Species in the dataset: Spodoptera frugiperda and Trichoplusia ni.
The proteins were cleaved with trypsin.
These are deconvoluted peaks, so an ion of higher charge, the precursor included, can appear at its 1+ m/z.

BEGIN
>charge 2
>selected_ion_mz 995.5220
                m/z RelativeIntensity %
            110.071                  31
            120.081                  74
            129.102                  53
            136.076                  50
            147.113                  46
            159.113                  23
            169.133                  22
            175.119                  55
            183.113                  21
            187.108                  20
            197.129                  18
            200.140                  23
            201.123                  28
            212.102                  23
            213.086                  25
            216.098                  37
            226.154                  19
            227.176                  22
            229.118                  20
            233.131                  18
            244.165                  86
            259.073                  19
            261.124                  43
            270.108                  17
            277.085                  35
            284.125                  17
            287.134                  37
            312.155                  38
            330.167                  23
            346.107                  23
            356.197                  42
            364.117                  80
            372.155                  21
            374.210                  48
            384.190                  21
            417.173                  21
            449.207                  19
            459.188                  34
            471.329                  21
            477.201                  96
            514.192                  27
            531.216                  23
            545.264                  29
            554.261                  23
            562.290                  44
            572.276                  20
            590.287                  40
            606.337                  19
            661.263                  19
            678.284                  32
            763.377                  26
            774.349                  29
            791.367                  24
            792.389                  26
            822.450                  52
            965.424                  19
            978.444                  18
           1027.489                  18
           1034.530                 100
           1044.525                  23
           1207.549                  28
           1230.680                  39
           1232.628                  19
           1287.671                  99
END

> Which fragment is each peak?
1034.530  y9
1287.671  y12
477.201  b4
244.165  y2
364.117  internal-SEM(ox)
120.081  Imm-F
129.102  y1-H2O
822.450  y7
374.210  internal-M(ox)LL
147.113  y1
562.290  a5
590.287  b5
312.155  b3-H2O
459.188  b4-H2O
678.284  internal-PDGFNF
201.123  b2
346.107  internal-SEM(ox)-H2O
531.216  internal-PDGFN
330.167  b3
183.113  b2-H2O
417.173  internal-PDGF
572.276  b5-H2O
226.154  y2-H2O
449.207  a4
270.108  internal-PDG

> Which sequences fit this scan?
ISEM(ox)LLGPVPDGFNFLPK
Reliability: confident